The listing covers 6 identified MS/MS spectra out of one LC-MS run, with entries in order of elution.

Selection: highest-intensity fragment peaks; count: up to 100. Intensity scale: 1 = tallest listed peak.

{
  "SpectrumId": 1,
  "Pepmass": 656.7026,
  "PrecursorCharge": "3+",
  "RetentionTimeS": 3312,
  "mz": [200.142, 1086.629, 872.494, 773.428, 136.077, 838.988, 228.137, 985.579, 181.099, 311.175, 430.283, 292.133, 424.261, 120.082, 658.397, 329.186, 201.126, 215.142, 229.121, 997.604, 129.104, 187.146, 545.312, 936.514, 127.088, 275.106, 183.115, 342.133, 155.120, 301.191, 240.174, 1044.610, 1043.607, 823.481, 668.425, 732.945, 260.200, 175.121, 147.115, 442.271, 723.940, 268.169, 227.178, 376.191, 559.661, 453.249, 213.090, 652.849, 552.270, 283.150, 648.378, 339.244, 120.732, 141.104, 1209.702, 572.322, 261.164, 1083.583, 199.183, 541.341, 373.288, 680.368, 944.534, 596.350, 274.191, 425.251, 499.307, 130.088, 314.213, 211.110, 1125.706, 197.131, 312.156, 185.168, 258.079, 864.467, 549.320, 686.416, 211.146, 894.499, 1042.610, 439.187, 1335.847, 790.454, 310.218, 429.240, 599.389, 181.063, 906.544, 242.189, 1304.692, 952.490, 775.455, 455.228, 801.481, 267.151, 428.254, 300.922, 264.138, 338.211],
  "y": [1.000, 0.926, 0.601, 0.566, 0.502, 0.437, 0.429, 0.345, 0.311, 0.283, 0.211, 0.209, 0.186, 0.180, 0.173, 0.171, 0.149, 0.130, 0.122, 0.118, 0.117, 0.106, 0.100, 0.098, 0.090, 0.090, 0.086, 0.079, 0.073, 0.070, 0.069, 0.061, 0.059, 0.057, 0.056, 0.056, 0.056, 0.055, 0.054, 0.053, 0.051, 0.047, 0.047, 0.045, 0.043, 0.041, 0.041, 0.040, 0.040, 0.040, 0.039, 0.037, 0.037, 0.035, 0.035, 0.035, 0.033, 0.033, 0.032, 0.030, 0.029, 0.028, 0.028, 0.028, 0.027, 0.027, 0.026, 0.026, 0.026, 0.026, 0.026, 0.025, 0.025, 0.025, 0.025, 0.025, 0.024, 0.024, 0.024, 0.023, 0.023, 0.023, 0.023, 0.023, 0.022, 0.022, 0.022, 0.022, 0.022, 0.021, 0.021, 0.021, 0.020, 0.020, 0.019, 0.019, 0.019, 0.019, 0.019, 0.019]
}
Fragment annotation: y1 +K at 147.115, y2 +L at 260.200, y3 +L at 373.288, y3++ at 187.146, y7 at 801.481, y9 +PV at 997.604, y9++ at 499.307, y10 +K at 1125.706, y12 +PI at 1335.847, y12++ at 668.425, y13++ +E at 732.945, y14++ +D at 790.454, y15++ +P at 838.988, y15+++ at 559.661, b2 +YQ at 292.133, y1-H2O at 129.104, y1-NH3 at 130.088, y2-H2O at 242.189, y13-H2O++ at 723.940, y16-NH3++ at 894.499, b2-NH3 at 275.106, a2 at 264.138, immonium Y at 136.077
Top hit: YQPDEPIKPVEVAELLK
Match confidence: 0.99
Molecular formula: C91H146N20O28; Precursor error: +12.4 ppm; Share of listed intensity explained: 21%; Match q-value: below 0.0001
Probable second peptide in the scan: NITLVDIDGVVR, 2+, precursor 657.38. Ions: y1 at 175.121, b2 at 228.137, y2 at 274.191, b3 at 329.186, y4 at 430.283, b4 at 442.271, b5 at 541.341, y5 at 545.312, y6 at 658.397, y7 at 773.428, y8 at 872.494, y9 at 985.579, y10 at 1086.629

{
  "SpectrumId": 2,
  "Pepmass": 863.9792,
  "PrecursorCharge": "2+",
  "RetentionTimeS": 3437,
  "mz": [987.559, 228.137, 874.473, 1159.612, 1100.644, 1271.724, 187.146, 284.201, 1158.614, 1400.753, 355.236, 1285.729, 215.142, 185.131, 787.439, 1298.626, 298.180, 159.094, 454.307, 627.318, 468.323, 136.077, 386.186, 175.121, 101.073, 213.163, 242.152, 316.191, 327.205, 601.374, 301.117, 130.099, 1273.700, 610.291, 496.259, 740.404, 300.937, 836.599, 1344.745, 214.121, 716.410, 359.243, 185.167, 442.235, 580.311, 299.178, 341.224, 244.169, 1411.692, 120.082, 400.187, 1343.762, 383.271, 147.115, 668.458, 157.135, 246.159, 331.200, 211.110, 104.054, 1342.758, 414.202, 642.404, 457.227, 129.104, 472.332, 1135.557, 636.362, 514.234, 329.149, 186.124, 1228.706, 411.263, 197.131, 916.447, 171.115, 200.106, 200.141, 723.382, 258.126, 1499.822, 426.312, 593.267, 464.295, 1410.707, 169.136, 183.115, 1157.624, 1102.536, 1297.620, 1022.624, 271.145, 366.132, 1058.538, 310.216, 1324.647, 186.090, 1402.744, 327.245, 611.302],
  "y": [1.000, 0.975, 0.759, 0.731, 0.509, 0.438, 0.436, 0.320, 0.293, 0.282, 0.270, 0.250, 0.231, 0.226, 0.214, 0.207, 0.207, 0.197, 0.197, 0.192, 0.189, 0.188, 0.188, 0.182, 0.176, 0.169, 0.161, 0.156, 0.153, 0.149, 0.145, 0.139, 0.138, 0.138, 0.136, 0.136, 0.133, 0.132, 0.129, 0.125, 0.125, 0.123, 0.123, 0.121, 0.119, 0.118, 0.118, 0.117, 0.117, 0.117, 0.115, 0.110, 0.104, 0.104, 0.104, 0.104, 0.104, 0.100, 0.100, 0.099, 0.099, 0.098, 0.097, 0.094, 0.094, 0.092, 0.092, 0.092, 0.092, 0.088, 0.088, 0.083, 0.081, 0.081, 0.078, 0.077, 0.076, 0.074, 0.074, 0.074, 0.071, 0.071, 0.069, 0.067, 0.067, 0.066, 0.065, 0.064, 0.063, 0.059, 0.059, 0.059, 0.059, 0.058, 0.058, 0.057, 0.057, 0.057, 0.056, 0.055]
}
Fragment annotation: y1 +R at 175.121, y2 +A at 246.159, y3 +L at 359.243, y4 +I at 472.332, y5 +E at 601.374, y7 +AD at 787.439, y8 +S at 874.473, y9 +L at 987.559, y10 +I at 1100.644, y11 +Q at 1228.706, y12 +G at 1285.729, y13 +D at 1400.753, y14 +V at 1499.822, b2 +IN at 228.137, b3 +V at 327.205, b4 +D at 442.235, b6 +GQ at 627.318, b7 +I at 740.404, b2-NH3 at 211.110, b6-NH3 at 610.291, b7-NH3 at 723.382, a2 at 200.141, internal DGQ at 301.117, internal NVD at 329.149, internal QIL at 355.236, internal VDGQ at 400.187, internal DGQI at 414.202, immonium Q at 101.073
Top hit: INVDGQILSADEILAR
Match confidence: 0.99
Molecular formula: C74H127N21O26; Precursor error: +10.3 ppm; Share of listed intensity explained: 41%; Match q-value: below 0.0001
Probable second peptide in the scan: WAQAPTGFLNPVTGIR, 2+, precursor 864.47. Ions: b2 at 258.126, b3 at 386.186, b4 at 457.227, y6 at 642.404, y12 at 1271.724, y13 at 1342.758

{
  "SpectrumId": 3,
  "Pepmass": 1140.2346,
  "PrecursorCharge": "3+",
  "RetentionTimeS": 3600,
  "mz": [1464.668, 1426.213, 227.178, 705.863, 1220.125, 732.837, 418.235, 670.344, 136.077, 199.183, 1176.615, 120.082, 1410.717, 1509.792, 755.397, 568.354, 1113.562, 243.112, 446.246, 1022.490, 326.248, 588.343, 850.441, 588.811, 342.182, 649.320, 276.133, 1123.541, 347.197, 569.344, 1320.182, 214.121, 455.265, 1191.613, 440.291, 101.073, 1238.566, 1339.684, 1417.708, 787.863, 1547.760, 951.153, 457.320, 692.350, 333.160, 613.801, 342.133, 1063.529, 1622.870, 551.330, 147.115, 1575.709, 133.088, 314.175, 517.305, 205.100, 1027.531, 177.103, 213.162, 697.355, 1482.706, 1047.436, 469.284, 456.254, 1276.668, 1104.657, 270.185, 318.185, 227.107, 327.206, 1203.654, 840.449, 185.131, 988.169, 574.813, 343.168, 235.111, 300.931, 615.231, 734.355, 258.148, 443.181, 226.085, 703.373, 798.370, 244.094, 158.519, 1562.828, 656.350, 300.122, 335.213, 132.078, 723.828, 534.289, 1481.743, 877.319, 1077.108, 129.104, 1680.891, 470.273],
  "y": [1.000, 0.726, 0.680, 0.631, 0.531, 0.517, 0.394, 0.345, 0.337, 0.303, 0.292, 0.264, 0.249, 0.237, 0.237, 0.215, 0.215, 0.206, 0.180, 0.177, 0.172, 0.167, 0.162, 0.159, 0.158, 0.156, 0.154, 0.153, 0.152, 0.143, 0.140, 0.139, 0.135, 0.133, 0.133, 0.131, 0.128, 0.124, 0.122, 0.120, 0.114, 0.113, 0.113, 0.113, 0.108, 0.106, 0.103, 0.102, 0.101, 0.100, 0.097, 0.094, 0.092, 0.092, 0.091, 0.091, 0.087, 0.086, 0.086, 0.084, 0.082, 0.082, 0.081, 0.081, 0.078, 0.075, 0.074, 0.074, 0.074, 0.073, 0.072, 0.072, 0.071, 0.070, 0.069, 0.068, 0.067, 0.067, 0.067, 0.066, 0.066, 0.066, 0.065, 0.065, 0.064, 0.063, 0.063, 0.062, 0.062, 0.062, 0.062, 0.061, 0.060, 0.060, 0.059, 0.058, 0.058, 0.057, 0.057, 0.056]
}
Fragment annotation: y1 +K at 147.115, y3 +AE at 347.197, y4 +A at 418.235, y5 +V at 517.305, y6 +A at 588.343, y7 +D at 703.373, y8 +F at 850.441, y10 +GD at 1022.490, y11 +T at 1123.541, y12 +D at 1238.566, y14 +PE at 1464.668, y14++ at 732.837, b2 +AL at 185.131, b3 +E at 314.175, b10 at 1063.529, b11 +I at 1176.615, b11++ at 588.811, b12 +Y at 1339.684, b12++ at 670.344, b13 +A at 1410.717, b13++ at 705.863, b14 +V at 1509.792, b14++ at 755.397, b15 +L at 1622.870, b16++ +G at 840.449, y1-H2O at 129.104, y2-H2O at 258.148, y14-H2O++ at 723.828, y15-NH3 at 1575.709, y15-H2O++ at 787.863, b13-NH3++ at 697.355, internal GF-CO at 177.103, internal GF at 205.100, internal VL at 213.162, internal PE at 227.107, internal YA at 235.111, internal VLG at 270.185, internal LGF at 318.185, internal GFQ at 333.160, internal PED at 342.133, internal DNI at 343.168, internal PEDT at 443.181, internal LGFQ at 446.246, internal PEDTGD at 615.231, immonium Q at 101.073, immonium F at 120.082, immonium Y at 136.077
Top hit: ALEIAQAHDNIYAVLGFQPEDTGDFDAVAAEK
Match confidence: 0.99
Molecular formula: C152H228N38O52; Precursor error: +13.3 ppm; Share of listed intensity explained: 53%; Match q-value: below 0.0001
Probable second peptide in the scan: ILVNQPDSIGGVGDIYTDAMRPSLTLGTGSWGK, 3+, precursor 1140.26. Ions: b2 at 227.178, b3 at 326.248, b4 at 440.291, b5 at 568.354, y12 at 1203.654

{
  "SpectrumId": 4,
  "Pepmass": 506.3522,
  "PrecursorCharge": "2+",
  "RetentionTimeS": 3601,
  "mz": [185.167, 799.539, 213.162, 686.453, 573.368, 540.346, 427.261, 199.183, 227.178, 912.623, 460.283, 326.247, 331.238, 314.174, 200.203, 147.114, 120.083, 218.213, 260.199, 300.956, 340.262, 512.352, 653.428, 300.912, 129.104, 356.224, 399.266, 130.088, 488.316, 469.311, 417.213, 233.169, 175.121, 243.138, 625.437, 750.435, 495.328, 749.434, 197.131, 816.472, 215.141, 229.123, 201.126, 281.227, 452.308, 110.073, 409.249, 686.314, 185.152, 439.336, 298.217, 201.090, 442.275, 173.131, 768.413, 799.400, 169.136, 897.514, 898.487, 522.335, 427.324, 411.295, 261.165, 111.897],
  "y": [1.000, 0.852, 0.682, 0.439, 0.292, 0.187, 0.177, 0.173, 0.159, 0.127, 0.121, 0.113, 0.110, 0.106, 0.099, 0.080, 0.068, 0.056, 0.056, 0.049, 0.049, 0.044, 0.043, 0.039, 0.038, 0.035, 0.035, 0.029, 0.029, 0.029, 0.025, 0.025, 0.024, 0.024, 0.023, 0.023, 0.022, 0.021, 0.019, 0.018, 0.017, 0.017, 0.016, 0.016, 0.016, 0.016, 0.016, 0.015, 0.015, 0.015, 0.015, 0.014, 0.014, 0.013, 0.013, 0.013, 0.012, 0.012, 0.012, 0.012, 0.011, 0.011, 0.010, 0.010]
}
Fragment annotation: y1 +K at 147.114, y2 +I at 260.199, y3 +A at 331.238, y4 +E at 460.283, y5 +I at 573.368, y6 +L at 686.453, y7 +L at 799.539, y8 +L at 912.623, b2 +VL at 213.162, b3 +L at 326.247, b4 +L at 439.336, y1-H2O at 129.104, y1-NH3 at 130.088, y4-H2O at 442.275, a2 at 185.167, internal LL-CO at 199.183, internal EA at 201.090, internal IE-CO at 215.141, internal LL at 227.178, internal IE at 243.138, internal IEA at 314.174, internal LLL at 340.262, internal LIE at 356.224, internal LIEA at 427.261, internal LLIE at 469.311
Top hit: VLLLIEAIK
Match confidence: 0.99
Molecular formula: C49H90N10O12; Precursor error: +15.7 ppm; Share of listed intensity explained: 81%; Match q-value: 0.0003

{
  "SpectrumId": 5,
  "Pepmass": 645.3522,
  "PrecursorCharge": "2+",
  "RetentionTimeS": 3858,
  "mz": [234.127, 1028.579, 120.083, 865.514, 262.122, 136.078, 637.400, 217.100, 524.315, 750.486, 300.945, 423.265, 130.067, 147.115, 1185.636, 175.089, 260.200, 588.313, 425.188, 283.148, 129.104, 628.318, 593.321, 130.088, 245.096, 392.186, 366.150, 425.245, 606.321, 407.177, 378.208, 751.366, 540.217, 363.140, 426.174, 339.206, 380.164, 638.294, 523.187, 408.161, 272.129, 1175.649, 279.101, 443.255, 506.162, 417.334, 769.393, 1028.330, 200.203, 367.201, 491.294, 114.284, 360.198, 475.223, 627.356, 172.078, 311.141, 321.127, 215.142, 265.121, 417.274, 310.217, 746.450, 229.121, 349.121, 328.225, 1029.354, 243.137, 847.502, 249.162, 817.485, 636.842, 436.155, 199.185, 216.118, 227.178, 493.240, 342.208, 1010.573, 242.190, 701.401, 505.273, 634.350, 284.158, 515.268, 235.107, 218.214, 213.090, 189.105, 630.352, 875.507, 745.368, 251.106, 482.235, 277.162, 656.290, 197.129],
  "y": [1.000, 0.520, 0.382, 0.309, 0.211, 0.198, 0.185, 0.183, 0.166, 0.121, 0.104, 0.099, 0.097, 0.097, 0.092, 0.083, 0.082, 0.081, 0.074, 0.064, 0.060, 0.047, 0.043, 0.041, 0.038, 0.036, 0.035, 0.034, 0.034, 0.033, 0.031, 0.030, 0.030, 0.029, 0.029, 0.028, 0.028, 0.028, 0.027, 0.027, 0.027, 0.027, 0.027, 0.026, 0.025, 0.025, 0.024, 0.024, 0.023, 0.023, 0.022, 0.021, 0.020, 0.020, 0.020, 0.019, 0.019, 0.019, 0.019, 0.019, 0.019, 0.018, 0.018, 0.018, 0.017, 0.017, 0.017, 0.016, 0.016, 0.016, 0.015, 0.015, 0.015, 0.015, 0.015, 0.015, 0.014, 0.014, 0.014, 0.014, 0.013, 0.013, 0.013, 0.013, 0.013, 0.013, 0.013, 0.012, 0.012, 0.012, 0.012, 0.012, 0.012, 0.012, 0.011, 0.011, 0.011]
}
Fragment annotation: y1 +K at 147.115, y2 +L at 260.200, y3 +Y at 423.265, y4 +T at 524.315, y5 +L at 637.400, y6 +I at 750.486, y7 +D at 865.514, y8 +Y at 1028.579, y9 +F at 1175.649, b2 +NF at 262.122, b3 +Y at 425.188, b4 +D at 540.217, y1-H2O at 129.104, y1-NH3 at 130.088, y2-H2O at 242.190, y7-H2O at 847.502, y8-H2O at 1010.573, b2-NH3 at 245.096, b3-H2O at 407.177, b3-NH3 at 408.161, b4-NH3 at 523.187, a2 at 234.127, prec-NH3++ at 636.842, internal LT-H2O at 197.129, internal IL-CO at 199.185, internal LT at 215.142, internal IL at 227.178, internal DI at 229.121, internal YD-CO at 251.106, internal TY at 265.121, internal YD at 279.101, internal FY-CO at 283.148, internal ILT-H2O at 310.217, internal FY at 311.141, internal ILT at 328.225, internal DIL at 342.208, internal LTY-H2O at 360.198, internal LTY at 378.208, internal YDI at 392.186, internal FYD at 426.174, internal DILT at 443.255, internal ILTY at 491.294, internal YDIL at 505.273, immonium F at 120.083, immonium Y at 136.078
Top hit: NFYDILTYLK
Match confidence: 0.99
Molecular formula: C63H92N12O17; Precursor error: +15.1 ppm; Share of listed intensity explained: 73%; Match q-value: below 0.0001

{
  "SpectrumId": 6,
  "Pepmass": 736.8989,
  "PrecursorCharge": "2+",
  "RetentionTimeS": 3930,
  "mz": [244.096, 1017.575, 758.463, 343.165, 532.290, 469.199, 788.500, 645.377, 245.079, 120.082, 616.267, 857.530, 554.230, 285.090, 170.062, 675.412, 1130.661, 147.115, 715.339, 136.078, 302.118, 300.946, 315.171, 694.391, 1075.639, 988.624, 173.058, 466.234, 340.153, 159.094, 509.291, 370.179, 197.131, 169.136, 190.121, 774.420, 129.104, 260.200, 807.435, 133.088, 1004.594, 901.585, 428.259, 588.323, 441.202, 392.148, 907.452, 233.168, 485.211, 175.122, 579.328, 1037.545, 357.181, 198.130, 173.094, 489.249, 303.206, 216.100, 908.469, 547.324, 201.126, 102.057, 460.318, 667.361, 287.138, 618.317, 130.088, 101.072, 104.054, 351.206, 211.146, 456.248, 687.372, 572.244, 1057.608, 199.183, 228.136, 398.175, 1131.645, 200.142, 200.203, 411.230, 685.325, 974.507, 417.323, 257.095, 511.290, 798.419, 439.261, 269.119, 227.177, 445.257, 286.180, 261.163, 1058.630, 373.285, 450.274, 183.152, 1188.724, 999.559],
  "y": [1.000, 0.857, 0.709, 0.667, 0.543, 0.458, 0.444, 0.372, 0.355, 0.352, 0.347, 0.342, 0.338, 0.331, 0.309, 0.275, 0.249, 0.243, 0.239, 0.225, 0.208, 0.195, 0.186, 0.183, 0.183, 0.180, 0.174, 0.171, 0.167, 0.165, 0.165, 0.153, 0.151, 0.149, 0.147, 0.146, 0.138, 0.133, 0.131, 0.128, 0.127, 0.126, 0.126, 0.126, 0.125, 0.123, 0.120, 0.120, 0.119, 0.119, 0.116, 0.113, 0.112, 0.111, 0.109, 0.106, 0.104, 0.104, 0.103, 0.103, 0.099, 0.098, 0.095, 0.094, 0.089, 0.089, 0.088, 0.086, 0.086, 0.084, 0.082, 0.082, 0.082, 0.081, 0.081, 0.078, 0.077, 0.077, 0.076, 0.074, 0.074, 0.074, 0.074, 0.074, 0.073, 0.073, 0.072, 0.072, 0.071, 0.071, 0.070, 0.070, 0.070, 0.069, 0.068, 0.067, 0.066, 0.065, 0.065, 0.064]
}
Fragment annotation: y1 +R at 175.122, y4 +QAA at 445.257, y5 +S at 532.290, y6 +I at 645.377, y7 +L at 758.463, y8 +V at 857.530, y9 +F at 1004.594, b3 +[Gln->pyro-Glu]-QLD at 340.153, b4 +E at 469.199, b5 +F at 616.267, b6 +V at 715.339, a2 at 197.131, a4 at 441.202, internal SQA at 287.138, internal DEF at 392.148, immonium Q at 101.072, immonium E at 102.057, immonium F at 120.082
Top hit: [Gln->pyro-Glu]-QLDEFVLISQAAR
Match confidence: 0.99
Molecular formula: C66H105N17O21; Precursor error: +11.0 ppm; Share of listed intensity explained: 26%; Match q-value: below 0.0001

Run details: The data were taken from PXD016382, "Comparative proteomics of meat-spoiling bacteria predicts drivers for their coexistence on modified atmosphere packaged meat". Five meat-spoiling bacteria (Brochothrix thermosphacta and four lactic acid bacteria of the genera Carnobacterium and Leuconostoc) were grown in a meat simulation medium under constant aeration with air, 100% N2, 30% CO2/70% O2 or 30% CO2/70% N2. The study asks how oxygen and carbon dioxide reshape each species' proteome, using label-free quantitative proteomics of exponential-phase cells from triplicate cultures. The sample: material: bacterial cells; medium: meat simulation medium; time: exponential growth phase. enzyme=trypsin. The peptide ions were fragmented by HCD; the mass spectrometer was Q Exactive HF-X.